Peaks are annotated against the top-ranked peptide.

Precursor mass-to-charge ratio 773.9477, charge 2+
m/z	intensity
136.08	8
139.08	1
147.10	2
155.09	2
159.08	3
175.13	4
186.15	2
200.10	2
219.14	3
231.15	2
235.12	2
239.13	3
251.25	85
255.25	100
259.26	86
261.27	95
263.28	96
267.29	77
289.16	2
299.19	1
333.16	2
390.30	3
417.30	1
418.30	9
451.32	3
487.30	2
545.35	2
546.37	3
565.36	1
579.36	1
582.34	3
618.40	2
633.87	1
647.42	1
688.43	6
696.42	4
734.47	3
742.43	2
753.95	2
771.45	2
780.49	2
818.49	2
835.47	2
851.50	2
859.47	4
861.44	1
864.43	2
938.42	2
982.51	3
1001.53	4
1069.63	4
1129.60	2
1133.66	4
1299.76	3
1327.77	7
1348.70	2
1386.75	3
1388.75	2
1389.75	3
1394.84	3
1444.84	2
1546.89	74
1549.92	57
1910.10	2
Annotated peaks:
mz,ion
451.32,y1 +K[TMTpro]
565.36,y2 +N
859.47,y4 +YM
1001.53,y6 +AA
1129.60,y7 +Q
418.30,b1 +[TMTpro]-L
688.43,b4 +QAA
851.50,b5 +Y
390.30,a1
1546.89,parent
136.08,Y immonium
Potential peptides: {"[TMTpro]-LQAAYMNK[TMTpro]": 0.90}
Elemental formula: C57[13C]14H117N13[15N]4O18S
Calculated mass: 1545.8834 Da
Intensity explained: 14%
Backbone bonds with an ion: 6 of 7
Taxon: Cricetulus griseus
Observed mass: 1545.881 Da

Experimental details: The origin of the sample is Cricetulus griseus. Digestion was done with trypsin. Acquisition instrument: timsTOF Pro.